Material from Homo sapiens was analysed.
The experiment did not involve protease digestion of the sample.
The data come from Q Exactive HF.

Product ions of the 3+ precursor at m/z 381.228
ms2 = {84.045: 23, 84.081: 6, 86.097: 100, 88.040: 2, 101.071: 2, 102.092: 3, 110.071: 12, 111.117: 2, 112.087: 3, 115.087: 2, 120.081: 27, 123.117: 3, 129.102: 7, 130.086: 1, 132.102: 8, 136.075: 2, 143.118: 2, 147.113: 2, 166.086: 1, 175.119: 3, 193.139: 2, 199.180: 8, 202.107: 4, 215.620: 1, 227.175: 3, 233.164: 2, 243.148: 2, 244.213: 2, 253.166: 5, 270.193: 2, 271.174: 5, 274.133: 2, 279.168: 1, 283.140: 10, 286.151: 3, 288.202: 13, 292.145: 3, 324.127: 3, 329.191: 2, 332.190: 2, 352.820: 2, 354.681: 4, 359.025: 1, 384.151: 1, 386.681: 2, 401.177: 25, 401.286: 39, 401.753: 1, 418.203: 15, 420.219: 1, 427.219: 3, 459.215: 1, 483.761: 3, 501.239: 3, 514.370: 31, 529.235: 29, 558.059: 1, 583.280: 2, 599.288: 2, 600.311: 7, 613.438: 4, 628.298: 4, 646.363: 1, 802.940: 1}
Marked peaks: y1+ +L (132.102) | y2+ +R (288.202) | y3+ +L (401.286) | y4+ +I (514.370) | y5+ +V (613.438) | y8+++ +EDQ (329.191) | b2+ +RE (286.151) | b3+ +D (401.177) | b4+ +Q (529.235) | b5+ +V (628.298) | y2-H2O+ (270.193) | y2-NH3+ (271.174) | b3-NH3+ (384.151) | a4+ (501.239) | a5+ (600.311) | internal IL-CO (199.180) | internal IL (227.175) | imm. E-H2O (84.045) | imm. L/I (86.097) | imm. D (88.040) | imm. Q (101.071) | imm. R-NH3 (112.087)
Likeliest peptide: REDQVILRL
Confidence: 99%
Other contenders: none found
Monoisotopic mass: 1140.6615 Da
Protein's organism: Homo sapiens
Measured neutral mass: 1140.662 Da
Stretches of unproven order: none